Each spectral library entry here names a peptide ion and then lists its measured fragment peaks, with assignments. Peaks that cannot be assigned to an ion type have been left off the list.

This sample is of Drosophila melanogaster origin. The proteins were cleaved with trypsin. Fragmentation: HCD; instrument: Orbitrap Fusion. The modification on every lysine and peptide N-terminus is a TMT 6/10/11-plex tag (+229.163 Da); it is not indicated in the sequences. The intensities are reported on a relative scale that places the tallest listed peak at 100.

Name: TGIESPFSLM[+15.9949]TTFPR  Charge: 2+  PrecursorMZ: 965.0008
120.081[8] (immonium F)
175.119[14] (y1)
230.170[100] (tag ion)
255.145[18] (y2-NH3)
272.171[13] (y2)
303.222[9] (a1)
331.217[21] (b1)
388.239[19] (b2)
402.213[3] (y3-NH3)
419.239[8] (y3)
473.328[22] (a3)
501.323[14] (b3)
520.287[14] (y4)
602.370[7] (a4)
621.335[6] (y5)
630.365[28] (b4)
689.402[9] (a5)
704.372[3] (y6-CH4SO)
717.397[21] (b5)
933.003[41] (parent-CH4SO++)
961.519[7] (b7)
1030.539[5] (b8-H2O)
1048.550[8] (b8)
1148.607[12] (y10-CH4SO)
1149.610[12] (y10-CH4SO 13C)
1235.638[10] (y11-CH4SO)
1236.643[14] (y11-CH4SO 13C)
1364.684[8] (y12-CH4SO)
1534.791[3] (y14-CH4SO)
Reliability: firm, 99%